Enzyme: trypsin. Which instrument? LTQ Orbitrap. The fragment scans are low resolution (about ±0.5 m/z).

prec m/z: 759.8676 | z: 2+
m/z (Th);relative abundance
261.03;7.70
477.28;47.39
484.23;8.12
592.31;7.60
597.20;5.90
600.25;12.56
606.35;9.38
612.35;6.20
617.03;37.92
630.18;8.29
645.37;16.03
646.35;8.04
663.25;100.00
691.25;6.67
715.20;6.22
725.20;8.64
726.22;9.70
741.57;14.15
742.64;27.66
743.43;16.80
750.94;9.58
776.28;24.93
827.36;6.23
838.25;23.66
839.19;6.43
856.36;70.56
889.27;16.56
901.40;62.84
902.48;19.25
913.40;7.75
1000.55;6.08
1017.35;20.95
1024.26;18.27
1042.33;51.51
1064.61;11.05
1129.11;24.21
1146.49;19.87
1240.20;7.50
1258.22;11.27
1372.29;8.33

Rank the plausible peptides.
GSDLEQLLGESENK
Confidence: firm

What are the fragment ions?
663.25: y6
856.36: b8
1042.33: b10
477.28: y4
776.28: y7
838.25: b8-H2O
1017.35: y9
1146.49: y10
1024.26: b10-H2O
889.27: y8
726.22: b7-NH3
750.94: parent-H2O 2+
606.35: y5
725.20: b7-H2O
630.18: b6
484.23: b5-H2O
913.40: b9
261.03: y2
715.20: a7
612.35: b6-H2O
1000.55: y9-NH3

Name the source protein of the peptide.
Uncharacterized protein (OsJ_16146, B9FCH2), residues 484 to 497 (not unique: other genes encoding it, 2).